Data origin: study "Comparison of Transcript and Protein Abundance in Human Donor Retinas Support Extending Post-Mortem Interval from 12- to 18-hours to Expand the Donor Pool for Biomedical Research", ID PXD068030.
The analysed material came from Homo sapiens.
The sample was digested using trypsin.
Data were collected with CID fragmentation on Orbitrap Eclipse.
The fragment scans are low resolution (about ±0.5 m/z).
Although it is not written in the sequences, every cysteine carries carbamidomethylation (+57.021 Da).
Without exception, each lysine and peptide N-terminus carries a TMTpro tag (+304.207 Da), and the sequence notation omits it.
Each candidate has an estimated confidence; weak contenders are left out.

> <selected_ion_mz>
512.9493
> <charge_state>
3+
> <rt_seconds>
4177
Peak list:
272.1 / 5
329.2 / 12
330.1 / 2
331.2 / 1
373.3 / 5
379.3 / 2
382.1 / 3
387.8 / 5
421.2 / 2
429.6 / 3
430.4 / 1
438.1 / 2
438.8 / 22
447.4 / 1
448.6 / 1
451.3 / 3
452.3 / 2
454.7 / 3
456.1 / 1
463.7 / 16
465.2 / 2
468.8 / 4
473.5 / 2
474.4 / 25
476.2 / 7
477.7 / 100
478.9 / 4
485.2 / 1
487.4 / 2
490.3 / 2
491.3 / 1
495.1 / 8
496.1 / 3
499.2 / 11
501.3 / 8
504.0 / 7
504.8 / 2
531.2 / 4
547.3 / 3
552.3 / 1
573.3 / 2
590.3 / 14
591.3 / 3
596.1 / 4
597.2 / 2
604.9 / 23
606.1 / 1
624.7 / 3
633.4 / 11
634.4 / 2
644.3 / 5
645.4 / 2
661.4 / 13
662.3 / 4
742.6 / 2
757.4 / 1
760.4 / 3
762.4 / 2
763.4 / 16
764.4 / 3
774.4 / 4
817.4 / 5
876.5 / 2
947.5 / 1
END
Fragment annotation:
| m/z | ion |
|---|---|
| 272.1 | y(2) |
| 329.2 | y(3) |
| 387.8 | y(7)++ |
| 438.8 | b(5)++ |
| 465.2 | b(6)-H2O++ |
| 474.4 | b(6)++ |
| 476.2 | y(4) |
| 547.3 | b(2) |
| 573.3 | y(5)-NH3 |
| 590.3 | y(5) |
| 591.3 | y(5) iso1 |
| 604.9 | b(8)++ |
| 633.4 | b(9)++ |
| 644.3 | y(6)-NH3 |
| 645.4 | y(6)-NH3 iso1 |
| 661.4 | y(6) |
| 662.3 | y(6) iso1 |
| 763.4 | b(4) |
| 764.4 | b(4) iso1 |
| 774.4 | y(7) |
| 876.5 | b(5) |
| 947.5 | b(6) |
Candidates, best first:
* LESELANFGPR	99%
Matched intensity: 44%
Bond coverage: 7 of 10
From protein: Structural maintenance of chromosomes protein 1A (SMC1A, Q14683)
Residues: 737-747
Species: Homo sapiens
Measured neutral mass: 1535.826 Da
Stretches of unproven order: L1-E2, S3-E4, P10-R11